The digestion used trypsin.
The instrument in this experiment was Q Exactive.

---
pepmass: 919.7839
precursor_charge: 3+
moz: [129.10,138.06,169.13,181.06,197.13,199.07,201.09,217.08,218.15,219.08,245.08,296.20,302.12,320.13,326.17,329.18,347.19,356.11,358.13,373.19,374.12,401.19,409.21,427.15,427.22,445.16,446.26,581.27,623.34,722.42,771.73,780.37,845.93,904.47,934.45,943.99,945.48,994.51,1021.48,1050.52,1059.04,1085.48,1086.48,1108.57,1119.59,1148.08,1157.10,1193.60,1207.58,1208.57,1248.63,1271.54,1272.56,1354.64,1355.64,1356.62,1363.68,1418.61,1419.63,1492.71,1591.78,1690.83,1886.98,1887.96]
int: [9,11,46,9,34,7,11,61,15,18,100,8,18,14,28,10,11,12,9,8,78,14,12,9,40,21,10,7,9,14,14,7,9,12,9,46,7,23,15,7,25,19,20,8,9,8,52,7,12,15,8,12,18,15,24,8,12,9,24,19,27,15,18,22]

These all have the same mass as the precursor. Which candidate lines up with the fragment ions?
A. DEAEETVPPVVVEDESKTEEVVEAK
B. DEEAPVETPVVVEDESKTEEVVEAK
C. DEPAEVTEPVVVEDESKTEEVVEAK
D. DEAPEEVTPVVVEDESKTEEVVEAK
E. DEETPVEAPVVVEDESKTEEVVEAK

Selected: B, DEEAPVETPVVVEDESKTEEVVEAK. Matching b and y ions: 16 for A, 20 for B, 16 for C, 16 for D and 15 for E.

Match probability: 99%
Peak identities: 218.15 -> y2, 347.19 -> y3, 446.26 -> y4, 904.47 -> y8, 1119.59 -> y10, 1248.63 -> y11, 1363.68 -> y12, 1492.71 -> y13, 1591.78 -> y14, 1690.83 -> y15, 845.93 -> y15 2+, 1886.98 -> y17, 943.99 -> y17 2+, 994.51 -> y18 2+, 1059.04 -> y19 2+, 1108.57 -> y20 2+, 1157.10 -> y21 2+, 245.08 -> b2, 374.12 -> b3, 445.16 -> b4, 129.10 -> y1-H2O, 329.18 -> y3-H2O, 1050.52 -> y19-NH3 2+, 1148.08 -> y21-H2O 2+, 356.11 -> b3-H2O, 427.15 -> b4-H2O, 217.08 -> a2, 169.13 -> PV-CO internal, 197.13 -> PV internal, 201.09 -> EA internal, 296.20 -> PVV internal, 326.17 -> PVE internal, 427.22 -> PVET internal, 623.34 -> PVETPV internal